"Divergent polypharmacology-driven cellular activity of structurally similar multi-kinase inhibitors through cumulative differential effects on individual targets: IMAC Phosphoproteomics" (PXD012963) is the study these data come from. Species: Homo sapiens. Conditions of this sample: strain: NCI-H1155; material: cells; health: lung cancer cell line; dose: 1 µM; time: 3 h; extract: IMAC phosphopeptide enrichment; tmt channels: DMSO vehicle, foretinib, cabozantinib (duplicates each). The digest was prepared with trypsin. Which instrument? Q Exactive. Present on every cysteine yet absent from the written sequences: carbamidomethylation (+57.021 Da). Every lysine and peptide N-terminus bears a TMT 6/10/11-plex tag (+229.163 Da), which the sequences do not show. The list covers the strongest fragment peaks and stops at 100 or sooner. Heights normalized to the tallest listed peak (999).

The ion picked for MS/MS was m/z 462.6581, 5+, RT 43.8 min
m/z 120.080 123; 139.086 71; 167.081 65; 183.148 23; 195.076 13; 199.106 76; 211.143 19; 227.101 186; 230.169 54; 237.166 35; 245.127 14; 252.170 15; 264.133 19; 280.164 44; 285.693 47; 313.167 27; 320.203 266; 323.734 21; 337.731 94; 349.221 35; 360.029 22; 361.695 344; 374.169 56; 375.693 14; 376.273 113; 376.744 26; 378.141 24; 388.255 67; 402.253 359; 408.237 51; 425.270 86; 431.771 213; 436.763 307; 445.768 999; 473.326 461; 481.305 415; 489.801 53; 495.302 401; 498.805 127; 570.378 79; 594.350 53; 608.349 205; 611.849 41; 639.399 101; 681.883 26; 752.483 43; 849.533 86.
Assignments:
- 376.273: y1
- 473.326: y2
- 237.166: y2^2
- 570.378: y3
- 285.693: y3^2
- 337.731: b2^2
- 402.253: b3^2
- 445.768: b4^2
- 495.302: b5^2
- 608.349: b7^2
- 681.883: b8^2
- 639.399: y4-H3PO4
- 320.203: y4-H3PO4^2
- 752.483: y5-H3PO4
- 376.744: y5-H3PO4^2
- 849.533: y6-H3PO4
- 425.270: y6-H3PO4^2
- 498.805: y7-H3PO4^2
- 611.849: y9-H3PO4^2
- 436.763: b4-H2O^2
- 183.148: int. PL-CO
- 199.106: int. PE-CO
- 211.143: int. PL
- 227.101: int. PE
- 245.127: int. FP
- 374.169: int. PEF
- 378.141: int. PLS(+79.97)
- 120.080: imm(F)
- 230.169: cleaved tag
Plausible peptides: {"SKESVPEFPLS(+79.97)PPK": "confident"}
Mods: phosphorylation on S11 | Elemental formula: C95[13C]12H173N19[15N]3O31P | Matched intensity: 74% | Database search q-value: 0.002 | Observed mass: 2308.254 Da